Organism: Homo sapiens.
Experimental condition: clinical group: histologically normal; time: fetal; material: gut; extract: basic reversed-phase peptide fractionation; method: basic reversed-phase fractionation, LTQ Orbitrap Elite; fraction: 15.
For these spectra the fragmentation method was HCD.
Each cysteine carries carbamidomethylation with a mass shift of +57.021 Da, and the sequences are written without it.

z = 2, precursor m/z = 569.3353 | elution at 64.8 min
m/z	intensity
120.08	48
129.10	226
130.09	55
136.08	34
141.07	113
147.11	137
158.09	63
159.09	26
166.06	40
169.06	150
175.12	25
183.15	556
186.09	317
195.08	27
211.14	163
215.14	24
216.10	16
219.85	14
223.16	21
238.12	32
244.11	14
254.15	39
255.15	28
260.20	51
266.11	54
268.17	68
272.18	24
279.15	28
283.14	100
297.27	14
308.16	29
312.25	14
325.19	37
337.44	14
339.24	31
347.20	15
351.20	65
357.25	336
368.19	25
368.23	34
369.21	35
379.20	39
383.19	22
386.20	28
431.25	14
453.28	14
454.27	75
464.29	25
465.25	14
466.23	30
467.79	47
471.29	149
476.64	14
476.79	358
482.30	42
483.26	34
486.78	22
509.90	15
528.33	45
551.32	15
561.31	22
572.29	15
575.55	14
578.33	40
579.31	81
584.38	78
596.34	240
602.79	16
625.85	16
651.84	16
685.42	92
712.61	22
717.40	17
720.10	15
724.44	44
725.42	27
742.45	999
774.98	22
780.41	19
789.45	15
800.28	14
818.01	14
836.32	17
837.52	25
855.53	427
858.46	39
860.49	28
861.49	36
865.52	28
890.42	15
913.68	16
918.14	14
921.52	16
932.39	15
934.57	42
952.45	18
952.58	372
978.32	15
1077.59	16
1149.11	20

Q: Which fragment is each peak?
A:
129.10,y1-H2O
130.09,y1-NH3
147.11,y1
158.09,a2
169.06,b2-NH3
183.15,int PL-CO
186.09,b2
211.14,int PL
215.14,int TL
255.15,a3
260.20,y2
266.11,b3-NH3
268.17,int PLG
283.14,b3
325.19,int NPL
339.24,y3-H2O
357.25,y3
369.21,int PLGT
379.20,b4-NH3
386.20,int GTLN
453.28,y4-H2O
454.27,y4-NH3
467.79,y9-H2O²⁺
471.29,y4
476.79,y9²⁺
482.30,int PLGTL
584.38,y5
596.34,int PLGTLN
685.42,y6
724.44,y7-H2O
725.42,y7-NH3
742.45,y7
837.52,y8-H2O
855.53,y8
934.57,y9-H2O
952.58,y9

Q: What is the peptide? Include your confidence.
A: ANPLGTLNPLK
Posterior probability: 0.99